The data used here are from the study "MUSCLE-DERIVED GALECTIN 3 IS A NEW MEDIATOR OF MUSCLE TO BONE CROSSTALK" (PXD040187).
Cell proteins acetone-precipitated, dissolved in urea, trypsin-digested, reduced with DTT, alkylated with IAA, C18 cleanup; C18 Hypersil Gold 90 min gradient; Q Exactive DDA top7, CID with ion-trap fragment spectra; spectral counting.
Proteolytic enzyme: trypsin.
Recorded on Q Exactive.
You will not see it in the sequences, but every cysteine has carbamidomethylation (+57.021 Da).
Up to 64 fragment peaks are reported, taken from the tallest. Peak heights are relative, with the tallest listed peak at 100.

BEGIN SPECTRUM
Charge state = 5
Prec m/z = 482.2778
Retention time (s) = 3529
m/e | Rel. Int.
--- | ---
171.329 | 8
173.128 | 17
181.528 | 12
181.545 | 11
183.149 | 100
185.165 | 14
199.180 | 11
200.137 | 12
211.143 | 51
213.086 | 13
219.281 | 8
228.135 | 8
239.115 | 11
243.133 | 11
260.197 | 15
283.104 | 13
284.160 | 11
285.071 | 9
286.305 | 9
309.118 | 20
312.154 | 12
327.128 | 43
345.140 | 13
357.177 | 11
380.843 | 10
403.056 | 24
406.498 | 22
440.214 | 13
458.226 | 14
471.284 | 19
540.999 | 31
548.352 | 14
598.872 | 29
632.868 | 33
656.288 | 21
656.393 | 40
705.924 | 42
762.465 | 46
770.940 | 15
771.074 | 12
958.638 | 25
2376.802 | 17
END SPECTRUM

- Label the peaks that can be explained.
  260.197 y2; 958.638 y8; 548.352 y9^2; 598.872 y10^2; 656.393 y11^2; 705.924 y12^2; 762.465 y13^2; 540.999 y14^3; 345.140 b3; 458.226 b4; 213.086 b2-H2O; 327.128 b3-H2O; 440.214 b4-H2O; 656.288 b6-H2O; 183.149 int(LP-CO); 200.137 int(NL-CO); 211.143 int(LP); 228.135 int(NL); 239.115 int(TH); 243.133 int(LE); 357.177 int(NLE)

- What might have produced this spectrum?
  ETNLESLPLVDTHSKRTLLIK - very strong

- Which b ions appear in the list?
  b3 and b4.

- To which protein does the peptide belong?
  Vimentin (Vim, P20152), residues 425 to 445.

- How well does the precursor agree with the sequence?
  The m/z should be 482.2769 in theory, so the error is +1.8 ppm.

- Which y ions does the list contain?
  y2, y8, y9, y10, y11, y12, y13 and y14.